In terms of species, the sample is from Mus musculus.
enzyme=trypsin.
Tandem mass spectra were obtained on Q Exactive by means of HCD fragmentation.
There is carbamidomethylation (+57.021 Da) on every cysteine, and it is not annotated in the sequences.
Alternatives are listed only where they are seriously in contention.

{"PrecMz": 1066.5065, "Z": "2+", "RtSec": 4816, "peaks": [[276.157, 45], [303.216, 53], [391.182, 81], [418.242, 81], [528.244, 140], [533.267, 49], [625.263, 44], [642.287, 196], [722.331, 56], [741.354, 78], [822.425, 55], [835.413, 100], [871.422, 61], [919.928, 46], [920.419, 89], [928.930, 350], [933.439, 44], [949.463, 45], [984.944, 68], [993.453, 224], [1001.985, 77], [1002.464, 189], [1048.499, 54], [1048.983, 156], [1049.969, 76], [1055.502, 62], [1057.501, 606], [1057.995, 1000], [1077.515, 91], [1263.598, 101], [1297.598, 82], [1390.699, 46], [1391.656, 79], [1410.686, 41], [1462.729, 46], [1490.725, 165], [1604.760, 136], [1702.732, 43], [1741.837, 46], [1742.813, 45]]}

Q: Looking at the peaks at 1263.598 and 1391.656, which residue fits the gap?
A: Subtraction gives 128.058, which matches the residue mass of glutamine (Q) (128.059).

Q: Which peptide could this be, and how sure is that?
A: ERCIYINQWQVNHDEK - 99%

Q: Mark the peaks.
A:
  276.157 y2
  391.182 y3
  528.244 y4
  625.263 y5-NH3
  642.287 y5
  722.331 b5
  741.354 y6
  835.413 b6
  871.422 b13^2+
  919.928 b14-H2O^2+
  920.419 b14-NH3^2+
  928.930 b14^2+
  949.463 b7
  984.944 b15-NH3^2+
  993.453 b15^2+
  1001.985 y15^2+
  1055.502 y8
  1057.501 prec-H2O^2+
  1057.995 prec-NH3^2+
  1077.515 b8
  1263.598 b9
  1297.598 y10
  1391.656 b10
  1410.686 y11
  1462.729 a11
  1490.725 b11
  1604.760 b12
  1741.837 b13

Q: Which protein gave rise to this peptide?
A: Cytochrome P450 1A2 (Cyp1a2, P00186), residues 402 to 417.

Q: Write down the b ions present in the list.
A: b5, b6, b7, b8, b9, b10, b11, b12, b13, b14 and b15.

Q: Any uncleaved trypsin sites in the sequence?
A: Missed after R2; count 1.

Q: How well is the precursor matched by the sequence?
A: By calculation the m/z is 1066.5025, which means an error of +3.7 ppm.